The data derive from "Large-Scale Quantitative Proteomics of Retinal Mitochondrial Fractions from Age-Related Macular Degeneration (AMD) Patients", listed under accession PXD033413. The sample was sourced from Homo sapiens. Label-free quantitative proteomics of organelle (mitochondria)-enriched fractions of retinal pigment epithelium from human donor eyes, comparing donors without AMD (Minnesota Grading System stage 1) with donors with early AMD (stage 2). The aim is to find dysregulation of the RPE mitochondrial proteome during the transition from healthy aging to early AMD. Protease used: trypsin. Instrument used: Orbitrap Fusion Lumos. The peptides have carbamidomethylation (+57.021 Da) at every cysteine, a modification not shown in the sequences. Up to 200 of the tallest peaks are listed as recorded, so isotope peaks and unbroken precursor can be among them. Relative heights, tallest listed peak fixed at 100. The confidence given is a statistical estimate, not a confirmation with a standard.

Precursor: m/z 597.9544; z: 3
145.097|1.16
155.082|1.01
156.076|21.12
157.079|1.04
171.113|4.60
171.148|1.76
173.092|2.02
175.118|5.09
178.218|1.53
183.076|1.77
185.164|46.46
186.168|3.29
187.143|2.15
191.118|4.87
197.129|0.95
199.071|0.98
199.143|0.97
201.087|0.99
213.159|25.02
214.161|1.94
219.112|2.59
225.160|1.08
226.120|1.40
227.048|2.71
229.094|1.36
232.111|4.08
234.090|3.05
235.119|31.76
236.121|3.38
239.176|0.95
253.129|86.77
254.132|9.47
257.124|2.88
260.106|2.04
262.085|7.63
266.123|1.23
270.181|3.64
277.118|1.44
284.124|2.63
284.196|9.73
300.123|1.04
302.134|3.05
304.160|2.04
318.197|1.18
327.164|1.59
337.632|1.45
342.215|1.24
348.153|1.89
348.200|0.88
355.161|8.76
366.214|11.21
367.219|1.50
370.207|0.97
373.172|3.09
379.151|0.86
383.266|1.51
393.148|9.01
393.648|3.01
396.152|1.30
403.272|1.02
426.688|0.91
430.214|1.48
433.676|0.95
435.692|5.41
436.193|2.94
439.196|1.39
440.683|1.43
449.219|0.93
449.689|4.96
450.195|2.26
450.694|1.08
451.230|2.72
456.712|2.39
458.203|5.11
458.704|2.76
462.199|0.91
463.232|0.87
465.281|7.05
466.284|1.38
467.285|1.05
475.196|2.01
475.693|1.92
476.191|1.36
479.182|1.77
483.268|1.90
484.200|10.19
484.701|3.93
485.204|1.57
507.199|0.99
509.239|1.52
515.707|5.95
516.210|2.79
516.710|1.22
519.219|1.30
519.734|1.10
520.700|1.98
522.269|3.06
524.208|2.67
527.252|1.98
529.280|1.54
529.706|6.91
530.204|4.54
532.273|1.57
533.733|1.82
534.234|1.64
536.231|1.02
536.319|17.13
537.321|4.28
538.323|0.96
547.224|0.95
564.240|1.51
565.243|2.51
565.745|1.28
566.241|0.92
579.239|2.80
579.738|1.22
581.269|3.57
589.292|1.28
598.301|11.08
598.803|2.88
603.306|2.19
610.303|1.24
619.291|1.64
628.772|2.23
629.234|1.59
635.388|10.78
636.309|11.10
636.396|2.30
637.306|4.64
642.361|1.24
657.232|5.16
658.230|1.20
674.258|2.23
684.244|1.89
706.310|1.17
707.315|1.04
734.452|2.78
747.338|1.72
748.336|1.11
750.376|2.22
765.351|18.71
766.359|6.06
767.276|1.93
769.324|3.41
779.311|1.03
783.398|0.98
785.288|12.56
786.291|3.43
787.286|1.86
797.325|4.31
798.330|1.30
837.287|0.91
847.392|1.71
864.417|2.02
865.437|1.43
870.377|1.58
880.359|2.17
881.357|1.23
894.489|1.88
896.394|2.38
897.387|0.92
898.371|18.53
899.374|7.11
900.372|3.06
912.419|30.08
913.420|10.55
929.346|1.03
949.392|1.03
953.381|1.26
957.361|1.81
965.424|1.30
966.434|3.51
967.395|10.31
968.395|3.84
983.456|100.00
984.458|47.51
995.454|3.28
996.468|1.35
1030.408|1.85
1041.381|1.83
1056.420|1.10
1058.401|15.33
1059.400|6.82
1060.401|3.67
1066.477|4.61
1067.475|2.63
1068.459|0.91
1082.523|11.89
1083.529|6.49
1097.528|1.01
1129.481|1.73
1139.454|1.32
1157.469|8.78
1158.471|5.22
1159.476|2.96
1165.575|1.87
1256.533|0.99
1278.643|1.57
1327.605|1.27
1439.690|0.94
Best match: TCEEHQLCVVAVLPH
Match confidence: 99%
Mods: only the fixed ones; Molecular formula: C76H122N22O24S2; Precursor error: -1.7 ppm; Explained intensity: 40%; Bonds covered: 11 of 14; Protein: Protein disulfide-isomerase A6 (PDIA6, Q15084); Location: 290-304; Protein's organism: Homo sapiens; Cleavage: one end was not made by the enzyme; Stretches of unproven order: T1-C2, E3-H5
Peaks accounted for: 253.129 = y2, 235.119 = y2-H2O, 156.076 = y1, 898.371 = b7, 536.319 = y5, 1058.401 = b8, 785.288 = b6, 366.214 = y3, 635.388 = y6, 284.196 = int AVL, 254.132 = y2 M+1, 393.148 = b6(2+), 1157.469 = b9, 262.085 = b2, 899.374 = b7 M+1, 465.281 = y4, 529.706 = b8(2+), 1059.400 = b8 M+1, 1158.471 = b9 M+1, 657.232 = b5, 449.689 = b7(2+), 530.204 = b8(2+) M+1, 537.321 = y5 M+1, 1060.401 = b8 M+2, 270.181 = int VVA, 786.291 = b6 M+1, 236.121 = y2-H2O M+1, 900.372 = b7 M+2, 234.090 = a2, 393.648 = b6(2+) M+1, 1159.476 = b9 M+2, 579.239 = b9(2+), 734.452 = y7, 524.208 = int EEHQ, 636.396 = y6 M+1, 450.195 = b7(2+) M+1, 628.772 = b10(2+), 880.359 = b7-H2O, 520.700 = b8-H2O(2+), 767.276 = b6-H2O, 894.489 = y8, 1030.408 = a8, 1041.381 = b8-NH3, 1129.481 = a9, 629.234 = a5, 870.377 = a7, 383.266 = int VAVL, 367.219 = y3 M+1, 430.214 = int CVVA, 440.683 = b7-H2O(2+), 466.284 = y4 M+1, 1139.454 = b9-H2O, 396.152 = int EEH, 881.357 = b7-H2O M+1, 579.738 = b9(2+) M+1, 658.230 = b5 M+1, 318.197 = y6(2+), 450.694 = b7(2+) M+2, 157.079 = y1 M+1, 1256.533 = b10, 538.323 = y5 M+2, 348.200 = y3-H2O